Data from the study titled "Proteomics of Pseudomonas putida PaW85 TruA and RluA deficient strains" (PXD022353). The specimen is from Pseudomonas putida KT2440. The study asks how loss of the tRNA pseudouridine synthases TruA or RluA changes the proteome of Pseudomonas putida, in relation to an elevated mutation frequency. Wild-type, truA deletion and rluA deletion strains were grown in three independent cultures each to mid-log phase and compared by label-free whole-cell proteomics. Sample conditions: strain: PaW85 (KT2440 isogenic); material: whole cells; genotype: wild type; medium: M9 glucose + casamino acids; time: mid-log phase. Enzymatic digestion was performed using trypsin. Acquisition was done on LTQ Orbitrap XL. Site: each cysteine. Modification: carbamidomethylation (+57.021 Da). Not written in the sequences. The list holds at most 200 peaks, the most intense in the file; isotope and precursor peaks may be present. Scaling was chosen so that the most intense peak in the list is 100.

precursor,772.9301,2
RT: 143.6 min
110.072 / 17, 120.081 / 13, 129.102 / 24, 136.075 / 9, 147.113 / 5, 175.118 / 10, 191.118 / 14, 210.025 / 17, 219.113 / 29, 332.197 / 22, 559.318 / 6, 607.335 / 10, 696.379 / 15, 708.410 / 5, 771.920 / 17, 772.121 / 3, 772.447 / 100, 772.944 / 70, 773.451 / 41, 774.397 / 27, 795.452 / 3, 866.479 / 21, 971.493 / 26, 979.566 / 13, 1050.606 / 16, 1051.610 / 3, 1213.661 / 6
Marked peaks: 147.113 is y1 +K, 559.318 is y6, 696.379 is y7 +H, 795.452 is y8 +V, 866.479 is y9 +A, 979.566 is y10 +L, 1050.606 is y11 +A, 1213.661 is y12 +Y, 607.335 is y12^2, 219.113 is b2 +AF, 332.197 is b3 +L, 129.102 is y1-H2O, 191.118 is a2, 110.072 is immonium H, 120.081 is immonium F, 136.075 is immonium Y, 1051.610 is y11+i
Candidates, best first:
#1 AFLYALAVHGQAGVK	0.99
Modified residues: none
Bonds covered: 9 of 14
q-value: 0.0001
Source protein: L-lactate dehydrogenase (lldD, Q88DT3)
Taxon: Pseudomonas putida
Observed mass: 1543.846 Da
Residues whose order the peaks leave open: A1-F2, G10-V14